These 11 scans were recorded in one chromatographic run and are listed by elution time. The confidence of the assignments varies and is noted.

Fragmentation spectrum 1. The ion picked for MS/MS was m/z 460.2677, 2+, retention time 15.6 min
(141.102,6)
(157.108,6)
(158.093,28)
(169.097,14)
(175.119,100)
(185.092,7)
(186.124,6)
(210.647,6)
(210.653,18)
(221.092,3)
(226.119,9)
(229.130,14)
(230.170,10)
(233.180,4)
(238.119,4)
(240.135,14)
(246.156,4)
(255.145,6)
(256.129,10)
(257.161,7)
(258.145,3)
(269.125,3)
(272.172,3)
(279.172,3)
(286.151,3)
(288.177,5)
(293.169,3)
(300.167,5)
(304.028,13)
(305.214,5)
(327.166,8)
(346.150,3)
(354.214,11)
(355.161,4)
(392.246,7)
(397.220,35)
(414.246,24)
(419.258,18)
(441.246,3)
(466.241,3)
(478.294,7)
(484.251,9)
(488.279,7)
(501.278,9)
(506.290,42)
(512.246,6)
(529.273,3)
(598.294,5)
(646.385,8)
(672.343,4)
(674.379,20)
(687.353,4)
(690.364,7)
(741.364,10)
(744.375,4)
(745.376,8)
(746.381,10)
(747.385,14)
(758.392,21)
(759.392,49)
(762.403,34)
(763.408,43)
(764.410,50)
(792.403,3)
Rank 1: not identified
Neutral mass: 918.521 Da

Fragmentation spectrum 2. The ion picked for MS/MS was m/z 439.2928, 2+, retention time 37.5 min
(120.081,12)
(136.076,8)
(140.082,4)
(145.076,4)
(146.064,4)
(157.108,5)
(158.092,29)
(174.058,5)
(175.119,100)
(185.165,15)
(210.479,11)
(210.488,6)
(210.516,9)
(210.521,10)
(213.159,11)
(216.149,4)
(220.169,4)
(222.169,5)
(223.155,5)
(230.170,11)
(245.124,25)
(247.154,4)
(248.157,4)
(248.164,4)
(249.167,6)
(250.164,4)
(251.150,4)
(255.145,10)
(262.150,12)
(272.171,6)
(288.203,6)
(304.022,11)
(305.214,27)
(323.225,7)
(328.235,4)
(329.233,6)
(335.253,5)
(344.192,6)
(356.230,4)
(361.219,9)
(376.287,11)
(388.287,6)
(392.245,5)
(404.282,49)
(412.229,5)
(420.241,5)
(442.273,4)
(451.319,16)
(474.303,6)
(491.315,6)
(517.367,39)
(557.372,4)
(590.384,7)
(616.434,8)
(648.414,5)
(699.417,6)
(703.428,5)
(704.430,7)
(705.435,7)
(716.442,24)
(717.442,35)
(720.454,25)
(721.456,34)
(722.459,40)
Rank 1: no confident match
Neutral mass: 876.571 Da

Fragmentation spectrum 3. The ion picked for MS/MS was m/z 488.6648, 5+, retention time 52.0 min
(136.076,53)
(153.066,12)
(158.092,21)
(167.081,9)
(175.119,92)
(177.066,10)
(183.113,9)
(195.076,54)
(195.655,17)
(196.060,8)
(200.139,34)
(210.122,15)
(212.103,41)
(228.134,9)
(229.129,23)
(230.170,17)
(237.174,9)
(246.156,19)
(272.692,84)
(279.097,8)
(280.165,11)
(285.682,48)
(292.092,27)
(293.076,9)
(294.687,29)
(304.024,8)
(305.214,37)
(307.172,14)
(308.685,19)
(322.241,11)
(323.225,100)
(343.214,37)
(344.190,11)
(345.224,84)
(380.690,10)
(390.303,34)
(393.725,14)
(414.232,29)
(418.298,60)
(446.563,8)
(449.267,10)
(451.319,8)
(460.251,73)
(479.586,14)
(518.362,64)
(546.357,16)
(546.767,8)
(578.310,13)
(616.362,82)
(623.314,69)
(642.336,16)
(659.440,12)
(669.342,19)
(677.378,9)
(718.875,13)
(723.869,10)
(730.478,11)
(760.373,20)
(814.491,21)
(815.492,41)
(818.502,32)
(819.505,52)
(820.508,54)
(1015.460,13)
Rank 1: unassigned
Neutral mass: 2438.288 Da

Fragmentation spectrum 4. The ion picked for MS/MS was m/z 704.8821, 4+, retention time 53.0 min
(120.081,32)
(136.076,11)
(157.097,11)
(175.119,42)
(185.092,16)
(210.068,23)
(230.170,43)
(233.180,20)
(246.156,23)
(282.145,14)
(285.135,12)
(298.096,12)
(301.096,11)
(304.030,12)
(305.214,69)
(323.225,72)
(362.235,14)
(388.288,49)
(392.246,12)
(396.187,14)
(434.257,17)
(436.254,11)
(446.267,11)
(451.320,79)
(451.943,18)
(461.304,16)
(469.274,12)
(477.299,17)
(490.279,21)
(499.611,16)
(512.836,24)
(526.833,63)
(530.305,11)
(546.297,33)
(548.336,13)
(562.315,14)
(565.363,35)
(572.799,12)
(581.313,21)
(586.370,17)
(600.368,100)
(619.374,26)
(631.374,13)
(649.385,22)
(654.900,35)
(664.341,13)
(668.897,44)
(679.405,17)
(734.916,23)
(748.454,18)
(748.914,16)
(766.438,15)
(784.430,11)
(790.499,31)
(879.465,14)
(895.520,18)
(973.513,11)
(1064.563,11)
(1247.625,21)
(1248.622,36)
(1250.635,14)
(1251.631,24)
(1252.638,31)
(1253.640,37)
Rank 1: no reliable match
Neutral mass: 2815.499 Da

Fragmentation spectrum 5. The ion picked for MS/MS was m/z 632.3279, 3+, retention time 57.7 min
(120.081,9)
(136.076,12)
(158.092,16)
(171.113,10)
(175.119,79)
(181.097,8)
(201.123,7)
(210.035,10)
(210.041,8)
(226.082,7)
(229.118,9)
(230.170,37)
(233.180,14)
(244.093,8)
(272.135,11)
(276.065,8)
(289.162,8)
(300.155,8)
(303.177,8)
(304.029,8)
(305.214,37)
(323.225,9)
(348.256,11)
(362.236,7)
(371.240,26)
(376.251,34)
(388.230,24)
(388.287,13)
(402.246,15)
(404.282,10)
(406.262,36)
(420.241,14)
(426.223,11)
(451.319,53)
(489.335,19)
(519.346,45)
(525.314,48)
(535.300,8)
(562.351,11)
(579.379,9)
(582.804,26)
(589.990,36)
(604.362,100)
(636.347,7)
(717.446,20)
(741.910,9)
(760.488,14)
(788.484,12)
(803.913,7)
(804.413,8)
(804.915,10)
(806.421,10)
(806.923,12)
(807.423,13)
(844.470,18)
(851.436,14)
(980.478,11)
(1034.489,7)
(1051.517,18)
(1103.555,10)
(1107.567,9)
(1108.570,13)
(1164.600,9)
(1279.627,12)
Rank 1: not identified
Neutral mass: 1893.962 Da

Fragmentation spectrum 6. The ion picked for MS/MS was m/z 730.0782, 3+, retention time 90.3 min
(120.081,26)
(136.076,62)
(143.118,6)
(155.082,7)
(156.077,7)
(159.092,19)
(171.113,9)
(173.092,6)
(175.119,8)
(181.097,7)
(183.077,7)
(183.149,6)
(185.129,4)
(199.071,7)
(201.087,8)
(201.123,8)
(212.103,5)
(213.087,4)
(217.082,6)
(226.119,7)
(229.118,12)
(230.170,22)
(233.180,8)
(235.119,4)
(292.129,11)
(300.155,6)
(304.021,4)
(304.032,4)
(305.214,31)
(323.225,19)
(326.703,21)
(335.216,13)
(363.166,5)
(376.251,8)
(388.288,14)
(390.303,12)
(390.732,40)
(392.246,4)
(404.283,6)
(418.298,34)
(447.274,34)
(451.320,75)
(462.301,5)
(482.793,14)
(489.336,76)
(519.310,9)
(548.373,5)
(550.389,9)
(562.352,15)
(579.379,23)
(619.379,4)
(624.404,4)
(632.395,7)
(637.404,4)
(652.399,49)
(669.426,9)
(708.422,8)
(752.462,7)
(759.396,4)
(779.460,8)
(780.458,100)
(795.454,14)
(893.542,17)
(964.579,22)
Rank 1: [TMTpro]-IAYQLAVEAESEQK[TMTpro] picked at isotope +1
Estimated confidence: 90%
Explained intensity: 63%
Backbone bonds with an ion: 10 of 13
Neutral mass: 2187.213 Da (M+1 peak)
Fragment ions: imm Y (136.076), internal AV-CO (143.118), internal AV (171.113), internal EA-CO (173.092), internal EA-H2O (183.077), internal LA (185.129), internal ES-H2O (199.071), internal EA (201.087), internal VE-CO (201.123), internal ES (217.082), internal VE (229.118), internal YQ (292.129), internal AVE (300.155), intact tag (305.214), internal AYQ (363.166), a1 (390.303), b1 (418.298), y1 (451.320), b2 (489.336), y2-NH3 (562.352), y2 (579.379), a3 (624.404), b3 (652.399), y3 (708.422), a4 (752.462), b4 (780.458), y4 (795.454), b5 (893.542), b6 (964.579)

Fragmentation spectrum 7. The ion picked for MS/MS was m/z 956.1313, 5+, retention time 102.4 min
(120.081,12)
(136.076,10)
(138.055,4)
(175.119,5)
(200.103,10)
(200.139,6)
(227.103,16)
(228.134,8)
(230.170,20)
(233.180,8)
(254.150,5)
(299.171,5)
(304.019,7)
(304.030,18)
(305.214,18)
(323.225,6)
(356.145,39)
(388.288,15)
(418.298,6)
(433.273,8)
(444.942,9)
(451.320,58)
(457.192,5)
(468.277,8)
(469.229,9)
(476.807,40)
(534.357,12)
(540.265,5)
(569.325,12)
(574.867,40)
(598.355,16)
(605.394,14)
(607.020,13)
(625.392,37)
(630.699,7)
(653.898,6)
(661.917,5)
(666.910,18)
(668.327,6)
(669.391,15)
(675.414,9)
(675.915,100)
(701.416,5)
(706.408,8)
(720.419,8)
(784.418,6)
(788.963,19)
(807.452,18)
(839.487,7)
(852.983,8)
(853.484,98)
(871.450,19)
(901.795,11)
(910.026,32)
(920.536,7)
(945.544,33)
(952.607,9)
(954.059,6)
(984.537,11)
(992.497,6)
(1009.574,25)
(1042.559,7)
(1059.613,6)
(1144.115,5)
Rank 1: unidentified
Neutral mass: 4775.620 Da

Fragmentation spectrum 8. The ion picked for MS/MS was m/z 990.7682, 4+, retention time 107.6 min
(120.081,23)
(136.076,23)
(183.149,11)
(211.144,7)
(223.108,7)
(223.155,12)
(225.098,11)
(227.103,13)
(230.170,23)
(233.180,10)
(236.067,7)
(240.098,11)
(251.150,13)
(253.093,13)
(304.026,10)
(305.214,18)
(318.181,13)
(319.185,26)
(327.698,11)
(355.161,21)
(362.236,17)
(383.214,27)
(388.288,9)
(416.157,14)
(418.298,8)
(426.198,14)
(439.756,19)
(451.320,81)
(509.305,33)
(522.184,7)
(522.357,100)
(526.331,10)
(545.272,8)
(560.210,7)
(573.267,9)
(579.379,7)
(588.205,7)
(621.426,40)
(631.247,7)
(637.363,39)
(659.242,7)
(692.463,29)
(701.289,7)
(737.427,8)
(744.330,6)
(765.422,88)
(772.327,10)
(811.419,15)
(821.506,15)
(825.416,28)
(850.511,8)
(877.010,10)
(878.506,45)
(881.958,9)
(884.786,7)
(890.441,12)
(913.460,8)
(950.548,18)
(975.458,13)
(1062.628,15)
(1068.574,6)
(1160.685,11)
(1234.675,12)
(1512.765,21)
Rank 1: not identified
Neutral mass: 3959.044 Da

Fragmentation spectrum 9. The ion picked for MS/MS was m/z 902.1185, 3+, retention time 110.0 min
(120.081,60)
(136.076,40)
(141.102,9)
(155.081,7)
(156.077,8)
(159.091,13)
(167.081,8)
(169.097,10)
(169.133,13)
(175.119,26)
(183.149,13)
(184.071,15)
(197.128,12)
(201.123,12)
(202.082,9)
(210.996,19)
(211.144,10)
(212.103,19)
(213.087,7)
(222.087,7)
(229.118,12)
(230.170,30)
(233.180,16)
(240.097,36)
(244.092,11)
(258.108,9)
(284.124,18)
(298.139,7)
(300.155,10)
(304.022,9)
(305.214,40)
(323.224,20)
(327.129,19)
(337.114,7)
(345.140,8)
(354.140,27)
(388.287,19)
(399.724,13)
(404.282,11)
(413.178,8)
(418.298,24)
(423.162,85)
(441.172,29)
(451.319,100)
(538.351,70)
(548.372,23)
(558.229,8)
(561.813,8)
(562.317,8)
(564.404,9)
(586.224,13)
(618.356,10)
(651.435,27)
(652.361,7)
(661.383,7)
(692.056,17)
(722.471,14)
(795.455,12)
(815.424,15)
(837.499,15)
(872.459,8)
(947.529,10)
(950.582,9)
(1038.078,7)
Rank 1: no peptide assigned
Neutral mass: 2703.334 Da

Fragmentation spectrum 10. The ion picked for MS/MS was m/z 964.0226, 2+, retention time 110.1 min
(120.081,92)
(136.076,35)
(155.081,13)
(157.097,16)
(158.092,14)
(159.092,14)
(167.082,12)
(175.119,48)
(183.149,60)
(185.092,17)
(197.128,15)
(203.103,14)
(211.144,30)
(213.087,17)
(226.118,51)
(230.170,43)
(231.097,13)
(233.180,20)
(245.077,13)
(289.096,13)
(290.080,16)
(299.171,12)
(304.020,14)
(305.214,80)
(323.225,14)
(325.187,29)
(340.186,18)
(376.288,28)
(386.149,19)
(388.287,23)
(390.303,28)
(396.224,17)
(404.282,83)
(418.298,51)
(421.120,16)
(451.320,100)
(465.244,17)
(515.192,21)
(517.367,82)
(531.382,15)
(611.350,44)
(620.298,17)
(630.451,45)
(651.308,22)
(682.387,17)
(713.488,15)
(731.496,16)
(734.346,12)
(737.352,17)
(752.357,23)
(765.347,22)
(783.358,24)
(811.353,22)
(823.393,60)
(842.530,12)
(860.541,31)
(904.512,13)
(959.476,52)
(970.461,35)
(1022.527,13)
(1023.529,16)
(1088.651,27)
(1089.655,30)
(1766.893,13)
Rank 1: unassigned
Neutral mass: 1926.031 Da

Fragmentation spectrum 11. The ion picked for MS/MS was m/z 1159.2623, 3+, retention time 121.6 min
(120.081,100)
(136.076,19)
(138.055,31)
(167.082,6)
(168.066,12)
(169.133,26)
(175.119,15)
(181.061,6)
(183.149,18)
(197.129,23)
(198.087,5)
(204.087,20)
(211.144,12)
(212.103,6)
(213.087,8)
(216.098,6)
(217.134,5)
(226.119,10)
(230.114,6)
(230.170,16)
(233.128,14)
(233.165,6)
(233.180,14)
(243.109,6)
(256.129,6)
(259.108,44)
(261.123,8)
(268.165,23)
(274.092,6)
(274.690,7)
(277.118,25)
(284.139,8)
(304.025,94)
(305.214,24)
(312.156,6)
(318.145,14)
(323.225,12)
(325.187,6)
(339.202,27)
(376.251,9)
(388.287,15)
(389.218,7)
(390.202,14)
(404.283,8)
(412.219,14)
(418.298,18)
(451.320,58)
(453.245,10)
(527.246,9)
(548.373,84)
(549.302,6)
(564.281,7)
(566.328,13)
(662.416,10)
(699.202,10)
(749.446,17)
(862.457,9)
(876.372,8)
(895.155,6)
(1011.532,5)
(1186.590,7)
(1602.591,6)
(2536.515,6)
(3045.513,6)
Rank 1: unassigned
Neutral mass: 3474.765 Da

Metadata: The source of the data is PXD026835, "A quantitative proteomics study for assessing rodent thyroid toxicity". This sample is of Rattus norvegicus origin. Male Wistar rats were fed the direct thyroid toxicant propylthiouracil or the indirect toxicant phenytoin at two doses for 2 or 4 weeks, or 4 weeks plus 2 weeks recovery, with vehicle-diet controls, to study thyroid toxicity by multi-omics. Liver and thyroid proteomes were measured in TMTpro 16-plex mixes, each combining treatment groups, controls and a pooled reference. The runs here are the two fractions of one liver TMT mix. Recorded for this sample: strain: Wistar (RjHan:WI), male; material: liver; fraction: 2. The enzyme used for digestion was trypsin. Instrument used: Q Exactive HF. Fragmentation used: HCD.